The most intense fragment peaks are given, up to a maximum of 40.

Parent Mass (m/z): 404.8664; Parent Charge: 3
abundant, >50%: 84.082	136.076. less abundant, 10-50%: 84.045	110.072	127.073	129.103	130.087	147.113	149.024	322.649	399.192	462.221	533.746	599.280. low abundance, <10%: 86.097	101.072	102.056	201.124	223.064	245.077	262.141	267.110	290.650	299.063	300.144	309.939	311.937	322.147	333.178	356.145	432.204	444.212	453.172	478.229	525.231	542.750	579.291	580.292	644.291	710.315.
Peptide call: KEDIQHEADK, 99%
Molecular formula: C50H81N15O20
Calculated monoisotopic mass: 1211.5782 Da
Precursor error: -0.7 ppm
Matched intensity: 66%
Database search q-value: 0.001
Neutral mass: 1211.577 Da
Stretches of unproven order: D3-Q5
Labelled peaks:
84.05	imm. E-H2O
84.08	imm. K-NH3
86.10	imm. L/I
101.07	imm. Q
102.06	imm. E
110.07	imm. H
129.10	y1-H2O
130.09	y1-NH3
147.11	y1
262.14	y2
300.14	y5++
333.18	y3
356.15	b3-NH3
399.19	parent-NH3+++
432.20	b7-NH3++
444.21	y4-H2O
453.17	int HEAD
462.22	y4
478.23	y8++
525.23	b9-NH3++
533.75	b9++
542.75	y9++
599.28	y5
710.32	y6-NH3

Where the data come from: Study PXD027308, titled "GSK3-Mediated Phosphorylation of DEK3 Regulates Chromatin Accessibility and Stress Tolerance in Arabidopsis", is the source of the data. The origin of the sample is Arabidopsis thaliana. Experimental condition: material: seedling nuclei; time: 10 days old; genotype: DEK3 T313A-GFP (phospho-null); treatment: GFP immunoprecipitation; extract: anti-GFP pull-down of cross-linked nuclear extract. The digesting enzyme was trypsin. The peptide ions were fragmented by HCD; the mass spectrometer was Q Exactive.